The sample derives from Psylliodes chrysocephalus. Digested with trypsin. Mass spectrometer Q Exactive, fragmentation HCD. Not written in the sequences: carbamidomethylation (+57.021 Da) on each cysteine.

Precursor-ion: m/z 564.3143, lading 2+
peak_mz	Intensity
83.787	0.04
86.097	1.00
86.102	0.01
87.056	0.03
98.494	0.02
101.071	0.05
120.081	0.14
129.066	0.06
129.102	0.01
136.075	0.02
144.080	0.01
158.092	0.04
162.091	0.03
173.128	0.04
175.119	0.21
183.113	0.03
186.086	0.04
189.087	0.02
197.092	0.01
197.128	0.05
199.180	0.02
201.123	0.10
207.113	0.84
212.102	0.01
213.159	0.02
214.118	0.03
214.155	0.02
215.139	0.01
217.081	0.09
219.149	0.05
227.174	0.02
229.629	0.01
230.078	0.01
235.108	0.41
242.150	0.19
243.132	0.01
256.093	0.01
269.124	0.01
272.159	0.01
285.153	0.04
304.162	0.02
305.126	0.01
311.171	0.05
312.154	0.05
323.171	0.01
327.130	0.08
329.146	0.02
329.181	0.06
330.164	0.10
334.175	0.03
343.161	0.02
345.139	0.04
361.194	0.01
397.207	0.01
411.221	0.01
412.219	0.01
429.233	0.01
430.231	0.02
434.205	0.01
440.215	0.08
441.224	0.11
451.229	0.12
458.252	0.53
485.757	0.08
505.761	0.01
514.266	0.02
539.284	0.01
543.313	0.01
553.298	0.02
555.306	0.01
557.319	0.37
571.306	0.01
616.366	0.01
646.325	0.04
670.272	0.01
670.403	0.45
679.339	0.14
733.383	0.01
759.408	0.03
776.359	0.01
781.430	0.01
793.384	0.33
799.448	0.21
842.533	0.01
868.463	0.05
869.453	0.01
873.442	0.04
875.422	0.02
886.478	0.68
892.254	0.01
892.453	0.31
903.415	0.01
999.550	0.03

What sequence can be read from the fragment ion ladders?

Precursor m/z 564.3143 at 2+ works out to 1126.614 Da neutral mass.

y-ion series, C-terminus onward, starting at 19.018 (water plus a proton):
y1 175.119: +156.101 = R
y2 361.194: +186.075 = W
y3 458.252: +97.058 = P
y4 557.319: +99.067 = V
y5 670.403: +113.084 = L/I
y6 799.448: +129.045 = E
y7 886.478: +87.030 = S
y8 999.550: +113.072 = L/I
Taking the last y ion from MH+ leaves 128.07 = a gap (could be Q, or A + G, in either order)

b series, read from the N-terminus, starting from a proton (1.007):
b? 129.066: +128.059 = a gap (could be Q, or A + G, in either order)
b? 242.150: +113.084 = L/I
b? 329.181: +87.031 = S
b? 571.306: +242.125 = a gap (could be E + L/I, or K + N, in either order)

Sequence with mass gaps: (128.059 Da)LSELVPWR. Mass does not tell L from I, so L stands for either.

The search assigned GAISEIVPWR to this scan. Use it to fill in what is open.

128.059: GA, 128.059 by calculation
The whole peptide comes to 1126.613 Da, against 1126.614 measured.

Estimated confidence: 99%
Fragment matches: 86.10 -> imm. L/I, 886.48 -> y7, 458.25 -> y3, 670.40 -> y5, 557.32 -> y4, 175.12 -> y1, 799.45 -> y6, 242.15 -> b3, 441.22 -> y3-NH3, 201.12 -> int(IS), 330.16 -> int(ISE), 217.08 -> int(SE), 440.22 -> b5-H2O, 329.18 -> b4, 129.07 -> b2, 197.13 -> int(VP), 101.07 -> a2, 868.46 -> y7-H2O, 312.15 -> int(ISE-H2O), 311.17 -> b4-H2O, 158.09 -> y1-NH3, 173.13 -> int(IS-CO), 999.55 -> y8, 183.11 -> int(IS-H2O), 189.09 -> int(SE-CO), 553.30 -> b6-H2O, 213.16 -> int(IV), 214.16 -> a3, 571.31 -> b6, 555.31 -> p-H2O++, 781.43 -> y6-H2O, 361.19 -> y2, 429.23 -> int(SEIV), 543.31 -> a6, 243.13 -> int(EI), 215.14 -> int(EI-CO), 272.16 -> int(AIS), 869.45 -> y7-NH3